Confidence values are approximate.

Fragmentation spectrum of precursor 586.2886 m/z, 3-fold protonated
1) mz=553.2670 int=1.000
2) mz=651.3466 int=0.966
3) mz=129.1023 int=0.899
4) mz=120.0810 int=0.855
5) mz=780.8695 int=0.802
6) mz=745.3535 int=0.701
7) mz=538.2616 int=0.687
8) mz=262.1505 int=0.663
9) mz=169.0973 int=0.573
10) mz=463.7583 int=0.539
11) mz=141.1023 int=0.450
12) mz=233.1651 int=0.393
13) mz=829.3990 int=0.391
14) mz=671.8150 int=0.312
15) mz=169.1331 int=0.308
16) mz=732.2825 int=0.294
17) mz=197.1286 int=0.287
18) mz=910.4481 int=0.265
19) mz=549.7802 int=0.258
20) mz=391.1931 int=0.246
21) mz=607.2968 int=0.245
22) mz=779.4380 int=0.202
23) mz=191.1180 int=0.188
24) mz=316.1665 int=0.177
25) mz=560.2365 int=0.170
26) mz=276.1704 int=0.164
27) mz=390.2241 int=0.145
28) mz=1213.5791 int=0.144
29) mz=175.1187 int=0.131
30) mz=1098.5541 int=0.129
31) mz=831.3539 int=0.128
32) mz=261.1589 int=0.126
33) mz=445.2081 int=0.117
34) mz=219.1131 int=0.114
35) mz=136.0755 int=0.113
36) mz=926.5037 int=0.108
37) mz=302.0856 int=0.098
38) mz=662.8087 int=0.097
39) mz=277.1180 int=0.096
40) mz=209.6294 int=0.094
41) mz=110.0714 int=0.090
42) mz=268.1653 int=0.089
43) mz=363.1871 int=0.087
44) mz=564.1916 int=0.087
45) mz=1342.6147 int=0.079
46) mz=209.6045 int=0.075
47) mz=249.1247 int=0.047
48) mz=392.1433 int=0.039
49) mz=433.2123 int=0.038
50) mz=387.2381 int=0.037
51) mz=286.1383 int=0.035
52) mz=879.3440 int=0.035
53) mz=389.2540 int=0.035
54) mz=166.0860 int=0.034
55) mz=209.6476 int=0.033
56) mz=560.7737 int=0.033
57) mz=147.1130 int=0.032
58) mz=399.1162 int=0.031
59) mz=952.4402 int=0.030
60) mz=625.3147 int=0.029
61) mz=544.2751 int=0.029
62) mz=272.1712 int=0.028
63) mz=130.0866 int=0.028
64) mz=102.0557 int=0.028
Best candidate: VPAFEDGDFKLFESR
Match confidence: possible, 60%
Not ruled out: VPAFEDGDFKIFESR, unlikely, 35%
Leucine and isoleucine cannot be told apart here.
Fragment assignments (top candidate):
y(14) 3+ 553.2670
y(5) 651.3466
Imm-F 120.0810
y(13) 2+ 780.8695
y(12) 2+ 745.3535
y(4) 538.2616
y(2) 262.1505
PA internal 169.0973
y(7) 2+ 463.7583
PA-CO internal 141.1023
LF-CO internal 233.1651
y(14) 2+ 829.3990
y(11) 2+ 671.8150
a(2) 169.1331
b(2) 197.1286
y(9) 2+ 549.7802
y(3) 391.1931
y(10) 2+ 607.2968
y(6) 779.4380
AF-CO internal 191.1180
PAF internal 316.1665
PAFED internal 560.2365
FK internal 276.1704
y(6) 2+ 390.2241
y(10) 1213.5791
y(1) 175.1187
y(9) 1098.5541
b(8) 831.3539
LF internal 261.1589
PAFE internal 445.2081
AF internal 219.1131
y(7) 926.5037
y(11)-H2O 2+ 662.8087
FE internal 277.1180
b(3) 268.1653
y(11) 1342.6147
FE-CO internal 249.1247
FED internal 392.1433
FKL internal 389.2540
b(5) 544.2751
Imm-E 102.0557

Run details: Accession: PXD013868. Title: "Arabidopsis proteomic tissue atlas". The sample material stems from Arabidopsis thaliana. Sample details: strain: Columbia-0; genotype: wild type. Proteins were proteolysed with trypsin. The spectra come from Q Exactive HF, and fragmentation was by HCD.